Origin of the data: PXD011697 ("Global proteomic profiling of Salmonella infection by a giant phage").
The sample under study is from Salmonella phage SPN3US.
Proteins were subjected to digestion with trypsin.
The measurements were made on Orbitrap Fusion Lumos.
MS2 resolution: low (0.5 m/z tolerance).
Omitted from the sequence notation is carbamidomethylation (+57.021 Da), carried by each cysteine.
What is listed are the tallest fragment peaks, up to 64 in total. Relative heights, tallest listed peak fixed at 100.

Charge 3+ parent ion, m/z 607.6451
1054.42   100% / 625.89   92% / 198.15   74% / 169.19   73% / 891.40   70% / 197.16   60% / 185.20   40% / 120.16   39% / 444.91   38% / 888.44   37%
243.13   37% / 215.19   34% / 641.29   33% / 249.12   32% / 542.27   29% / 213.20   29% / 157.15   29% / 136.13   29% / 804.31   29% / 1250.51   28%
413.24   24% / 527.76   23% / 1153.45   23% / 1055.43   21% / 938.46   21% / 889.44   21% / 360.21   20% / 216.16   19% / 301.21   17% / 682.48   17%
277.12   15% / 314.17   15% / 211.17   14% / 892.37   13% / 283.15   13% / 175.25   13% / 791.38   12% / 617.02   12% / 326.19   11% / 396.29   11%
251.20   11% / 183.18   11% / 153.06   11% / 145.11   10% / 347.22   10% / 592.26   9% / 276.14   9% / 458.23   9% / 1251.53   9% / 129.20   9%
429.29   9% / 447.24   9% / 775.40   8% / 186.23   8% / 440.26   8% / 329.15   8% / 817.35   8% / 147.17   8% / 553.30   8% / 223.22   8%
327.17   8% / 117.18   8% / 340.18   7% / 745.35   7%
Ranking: {"GSAIELPVYSYVEHTR": "99%"}
PTMs: none
Molecular formula: C82H125N21O26
Theoretical neutral mass: 1819.9105 Da
Matched intensity: 42%
Bonds covered: 12 of 15
Order not shown by the fragments: G1-S2, A3-I4, T15-R16
Annotation: 1054.42 (y8); 625.89 (y10 2+); 891.40 (y7); 641.29 (y5); 542.27 (y4); 157.15 (y1-H2O); 136.13 (imm. Y); 804.31 (y6); 1250.51 (y10); 413.24 (y3); 527.76 (y8 2+); 1153.45 (y9); 1055.43 (y8 isotope); 682.48 (y11 2+); 892.37 (y7 isotope); 145.11 (b2); 276.14 (y2); 458.23 (b5); 1251.53 (y10 isotope); 329.15 (b4); 553.30 (b6-H2O); 117.18 (a2)